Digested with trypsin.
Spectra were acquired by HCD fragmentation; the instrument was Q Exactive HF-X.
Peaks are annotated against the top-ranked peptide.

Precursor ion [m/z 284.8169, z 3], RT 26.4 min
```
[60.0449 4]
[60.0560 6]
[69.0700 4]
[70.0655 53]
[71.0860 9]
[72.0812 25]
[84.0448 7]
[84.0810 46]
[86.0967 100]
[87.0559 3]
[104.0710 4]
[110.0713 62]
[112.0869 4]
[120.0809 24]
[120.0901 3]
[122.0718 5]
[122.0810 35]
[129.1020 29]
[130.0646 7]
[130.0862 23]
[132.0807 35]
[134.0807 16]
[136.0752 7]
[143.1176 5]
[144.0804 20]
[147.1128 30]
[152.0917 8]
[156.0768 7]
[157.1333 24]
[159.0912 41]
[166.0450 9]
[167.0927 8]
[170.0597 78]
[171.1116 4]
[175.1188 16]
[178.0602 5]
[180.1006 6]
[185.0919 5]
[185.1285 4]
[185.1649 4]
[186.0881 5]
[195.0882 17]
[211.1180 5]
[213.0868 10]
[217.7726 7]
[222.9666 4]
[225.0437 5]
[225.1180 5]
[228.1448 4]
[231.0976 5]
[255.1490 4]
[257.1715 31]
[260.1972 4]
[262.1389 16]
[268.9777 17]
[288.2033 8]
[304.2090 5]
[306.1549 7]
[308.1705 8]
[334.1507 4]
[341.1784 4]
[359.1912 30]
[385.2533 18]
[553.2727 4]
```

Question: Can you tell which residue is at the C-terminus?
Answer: K, lysine.

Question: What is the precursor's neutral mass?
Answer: 851.429 Da, calculated as (m/z − 1.00728) × 3.

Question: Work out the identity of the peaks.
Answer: y1 +K 147.1128; y2 +D 262.1389; y3 +P 359.1912; y3++ 180.1006; y5 +GH 553.2727; y1-H2O 129.1020; y1-NH3 130.0862; y3-H2O 341.1784; int. LGH 308.1705; Imm-P 70.0655; Imm-K-NH3 84.0810; Imm-L/I 86.0967; Imm-H 110.0713; Imm-W 159.0912

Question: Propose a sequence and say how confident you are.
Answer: WLGHPDK
ID confidence: 90%